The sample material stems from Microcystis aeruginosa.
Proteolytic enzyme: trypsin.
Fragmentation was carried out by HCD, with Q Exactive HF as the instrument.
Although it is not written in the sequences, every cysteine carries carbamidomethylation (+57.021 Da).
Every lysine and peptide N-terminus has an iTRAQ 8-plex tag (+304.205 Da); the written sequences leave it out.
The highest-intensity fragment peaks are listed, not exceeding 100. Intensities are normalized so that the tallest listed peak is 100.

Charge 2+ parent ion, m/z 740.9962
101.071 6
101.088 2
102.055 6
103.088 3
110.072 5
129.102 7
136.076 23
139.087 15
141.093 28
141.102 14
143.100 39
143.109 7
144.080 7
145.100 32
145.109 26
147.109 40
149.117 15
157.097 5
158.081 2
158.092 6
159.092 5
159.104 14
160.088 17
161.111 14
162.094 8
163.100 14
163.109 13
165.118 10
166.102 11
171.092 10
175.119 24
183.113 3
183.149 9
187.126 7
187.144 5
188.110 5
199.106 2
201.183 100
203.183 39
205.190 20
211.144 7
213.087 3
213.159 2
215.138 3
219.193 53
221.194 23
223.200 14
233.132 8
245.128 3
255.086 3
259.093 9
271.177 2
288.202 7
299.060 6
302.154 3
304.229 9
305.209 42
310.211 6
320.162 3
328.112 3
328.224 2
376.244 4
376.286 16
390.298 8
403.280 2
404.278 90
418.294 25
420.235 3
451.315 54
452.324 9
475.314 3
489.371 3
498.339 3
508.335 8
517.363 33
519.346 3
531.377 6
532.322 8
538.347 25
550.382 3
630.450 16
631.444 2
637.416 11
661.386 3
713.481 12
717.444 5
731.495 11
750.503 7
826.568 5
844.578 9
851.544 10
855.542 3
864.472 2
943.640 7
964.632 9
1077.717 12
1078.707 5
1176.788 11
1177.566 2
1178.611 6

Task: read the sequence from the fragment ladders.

For precursor m/z 740.9962 and charge 2+: neutral mass 1479.978 Da.

In the y series, reading runs from the C-terminus and begins at water plus a proton (19.018):
y1 451.315: +432.297 = K(+304.21)
y2 538.347: +87.032 = S
y3 637.416: +99.069 = V
y4 750.503: +113.087 = L/I
y5 851.544: +101.041 = T
y6 964.632: +113.088 = L/I
y7 1077.717: +113.085 = L/I
Between the last y ion and the whole peptide (MH+): 403.27 = V with the terminal +304.21

b fragments, read from the N-terminus, starting with one proton (1.007):
b1 404.278: +403.271 = V with the terminal +304.21
b2 517.363: +113.085 = L/I
b3 630.450: +113.087 = L/I
b4 731.495: +101.045 = T
b5 844.578: +113.083 = L/I
b6 943.640: +99.062 = V
From the last b ion up to MH+ less water: 519.33 = possibly K(+304.21) + S (order not shown)

Peptide match VLLTLVSK; calc. mass 1479.985 Da. The mass differences alone cannot distinguish L from I.

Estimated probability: 0.99
Assignments: 305.209 -> cleaved tag, 310.211 -> internal-LLT-H2O, 328.224 -> internal-LLT, 376.286 -> a1, 404.278 -> b1, 451.315 -> y1, 489.371 -> a2, 517.363 -> b2, 538.347 -> y2, 630.450 -> b3, 637.416 -> y3, 713.481 -> b4-H2O, 731.495 -> b4, 750.503 -> y4, 826.568 -> b5-H2O, 844.578 -> b5, 851.544 -> y5, 943.640 -> b6, 964.632 -> y6, 1077.717 -> y7